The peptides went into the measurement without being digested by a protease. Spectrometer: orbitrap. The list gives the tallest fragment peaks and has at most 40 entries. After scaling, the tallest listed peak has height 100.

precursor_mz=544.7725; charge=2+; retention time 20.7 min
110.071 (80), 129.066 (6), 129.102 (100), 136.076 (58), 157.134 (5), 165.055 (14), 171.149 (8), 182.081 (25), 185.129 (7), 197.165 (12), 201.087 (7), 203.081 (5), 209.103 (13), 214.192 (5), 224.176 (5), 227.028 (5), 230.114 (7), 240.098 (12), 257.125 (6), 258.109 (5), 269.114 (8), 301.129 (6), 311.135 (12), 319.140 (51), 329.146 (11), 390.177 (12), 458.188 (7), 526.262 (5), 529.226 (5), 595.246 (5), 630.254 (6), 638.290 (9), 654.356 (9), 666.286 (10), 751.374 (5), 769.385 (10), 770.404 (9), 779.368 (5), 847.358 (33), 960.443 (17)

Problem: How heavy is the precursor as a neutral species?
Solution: Multiplying (m/z − 1.00728) by 2 gives a neutral mass of 1087.530 Da.

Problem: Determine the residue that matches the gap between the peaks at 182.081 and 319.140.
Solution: The difference is 137.059, which corresponds to histidine (H), residue mass 137.059.

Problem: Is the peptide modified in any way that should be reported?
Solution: No, none.

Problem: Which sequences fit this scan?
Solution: KLAEQEAHY (almost certain)

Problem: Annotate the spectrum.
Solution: 110.071 = imm(H); 136.076 = imm(Y); 157.134 = internal-LA-28; 182.081 = y1; 185.129 = internal-LA; 201.087 = internal-AE; 209.103 = internal-AH; 214.192 = a2; 224.176 = b2-18; 230.114 = internal-EQ-28; 240.098 = internal-EQ-18; 258.109 = internal-EQ; 301.129 = y2-18; 311.135 = internal-AEQ-18; 319.140 = y2; 329.146 = internal-AEQ; 390.177 = y3; 458.188 = internal-AEQE; 630.254 = y5-17; 770.404 = b7; 847.358 = y7; 960.443 = y8

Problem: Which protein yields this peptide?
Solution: GTPase IMAP family member 4 (GIMAP4, Q9NUV9), residues 282 to 290.

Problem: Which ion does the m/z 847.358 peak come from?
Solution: m/z 847.358 = y7; the last 7 residues (AEQEAHY), charge 1+.